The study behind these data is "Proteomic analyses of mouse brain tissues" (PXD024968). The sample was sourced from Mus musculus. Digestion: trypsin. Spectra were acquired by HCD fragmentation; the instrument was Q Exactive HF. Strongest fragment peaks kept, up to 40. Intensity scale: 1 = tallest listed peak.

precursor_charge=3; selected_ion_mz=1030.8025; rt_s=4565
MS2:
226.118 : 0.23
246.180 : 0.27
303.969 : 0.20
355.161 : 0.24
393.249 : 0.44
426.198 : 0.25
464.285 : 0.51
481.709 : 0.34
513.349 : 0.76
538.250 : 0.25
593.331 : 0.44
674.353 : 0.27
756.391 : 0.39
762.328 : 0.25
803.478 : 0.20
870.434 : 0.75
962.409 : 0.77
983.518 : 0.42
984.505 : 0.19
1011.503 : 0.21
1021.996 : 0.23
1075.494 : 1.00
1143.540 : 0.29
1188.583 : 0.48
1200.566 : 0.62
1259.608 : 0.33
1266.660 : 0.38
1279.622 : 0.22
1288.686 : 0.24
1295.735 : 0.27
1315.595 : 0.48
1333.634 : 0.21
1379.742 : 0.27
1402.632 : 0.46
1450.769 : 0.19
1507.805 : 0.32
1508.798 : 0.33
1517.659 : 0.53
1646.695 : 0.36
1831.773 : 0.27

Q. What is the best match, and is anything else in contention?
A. M(ox)KEEEVEALLAGQEDSN(deam)GC(cam)INYEAFVK
Estimated confidence: 99%

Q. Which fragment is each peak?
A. y2+ (246.180), y3+ (393.249), y4+ (464.285), b8++ (481.709), b9++ (538.250), y5+ (593.331), y6+ (756.391), b6+ (762.328), y7+ (870.434), b8+ (962.409), y8+ (983.518), b9+ (1075.494), y9+ (1143.540), b10+ (1188.583), y10+ (1200.566), b11+ (1259.608), y11+ (1315.595), y12+ (1402.632), y13+ (1517.659), y14+ (1646.695), y16+ (1831.773)